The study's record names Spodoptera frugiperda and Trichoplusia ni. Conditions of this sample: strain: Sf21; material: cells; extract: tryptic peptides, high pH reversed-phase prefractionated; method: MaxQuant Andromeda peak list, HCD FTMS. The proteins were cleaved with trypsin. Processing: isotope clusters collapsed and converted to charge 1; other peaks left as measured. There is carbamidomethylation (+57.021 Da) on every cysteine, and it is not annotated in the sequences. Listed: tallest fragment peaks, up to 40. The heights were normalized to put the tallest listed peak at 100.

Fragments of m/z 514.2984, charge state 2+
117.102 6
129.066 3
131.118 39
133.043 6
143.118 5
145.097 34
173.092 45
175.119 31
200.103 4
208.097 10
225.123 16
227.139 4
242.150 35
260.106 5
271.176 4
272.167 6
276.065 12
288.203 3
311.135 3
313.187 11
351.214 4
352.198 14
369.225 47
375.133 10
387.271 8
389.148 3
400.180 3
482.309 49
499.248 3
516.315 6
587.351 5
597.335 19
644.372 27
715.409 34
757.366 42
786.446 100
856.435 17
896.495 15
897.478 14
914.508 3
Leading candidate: LQAAGAEVIR
Assignment confidence: 0.99
Also possible: -
Modified residues: none | Chemical formula: C44H78N14O14 | Calculated monoisotopic mass: 1026.5822 Da | Mass error: +0.1 ppm | Share of listed intensity explained: 45% | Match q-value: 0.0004 | Measured neutral mass: 1026.582 Da | Order taken from the database: none
Peak labels:
175.119: y1
288.203: y2
387.271: y3
516.315: y4
587.351: y5
644.372: y6
715.409: y7
786.446: y8
914.508: y9
242.150: b2
313.187: b3
271.176: y2-NH3
896.495: y9-H2O
897.478: y9-NH3
225.123: b2-NH3
129.066: int. AG
200.103: int. QA